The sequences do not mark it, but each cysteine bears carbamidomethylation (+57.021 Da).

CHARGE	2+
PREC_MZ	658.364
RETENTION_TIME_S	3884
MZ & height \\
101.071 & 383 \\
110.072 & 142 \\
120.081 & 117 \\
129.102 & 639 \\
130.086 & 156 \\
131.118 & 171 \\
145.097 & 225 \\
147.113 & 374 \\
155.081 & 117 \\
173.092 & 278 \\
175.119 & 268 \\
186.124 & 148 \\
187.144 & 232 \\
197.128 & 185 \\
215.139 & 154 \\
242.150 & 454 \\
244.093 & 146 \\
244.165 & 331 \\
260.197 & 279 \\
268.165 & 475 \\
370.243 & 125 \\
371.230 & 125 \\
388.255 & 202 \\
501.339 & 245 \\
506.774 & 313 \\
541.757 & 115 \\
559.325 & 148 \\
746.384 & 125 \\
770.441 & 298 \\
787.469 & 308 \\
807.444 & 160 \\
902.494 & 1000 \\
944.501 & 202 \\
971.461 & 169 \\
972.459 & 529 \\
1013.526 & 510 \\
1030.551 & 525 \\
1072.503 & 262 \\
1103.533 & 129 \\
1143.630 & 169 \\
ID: ATIQDQGTLQIK
How sure: 99%
Modifications: none; Molecular formula: C56H98N16O20; Theoretical neutral mass: 1314.7143 Da; Intensity explained: 72%; Backbone bonds with an ion: 8 of 11; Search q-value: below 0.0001; Stretches of unproven order: A1-T2, Q6-T8
Peak identities: 147.113 y1, 260.197 y2, 388.255 y3, 501.339 y4, 787.469 y7, 902.494 y8, 1030.551 y9, 1143.630 y10, 173.092 b2, 129.102 y1-H2O, 130.086 y1-NH3, 370.243 y3-H2O, 371.230 y3-NH3, 770.441 y7-NH3, 1013.526 y9-NH3, 506.774 y9-H2O(2+), 155.081 b2-H2O, 268.165 b3-H2O, 145.097 a2, 187.144 internal TI-CO, 197.128 internal TI-H2O, 215.139 internal TI, 242.150 internal IQ, 244.093 internal QD, 101.071 imm Q

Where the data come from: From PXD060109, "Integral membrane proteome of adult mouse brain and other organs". The sample was obtained from Mus musculus. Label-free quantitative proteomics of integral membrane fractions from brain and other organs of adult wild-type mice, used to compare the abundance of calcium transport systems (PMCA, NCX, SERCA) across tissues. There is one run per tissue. Experimental condition: genotype: wild type; material: forebrain; extract: integral membrane fraction (carbonate-extracted); time: adult. The proteins had been digested by trypsin.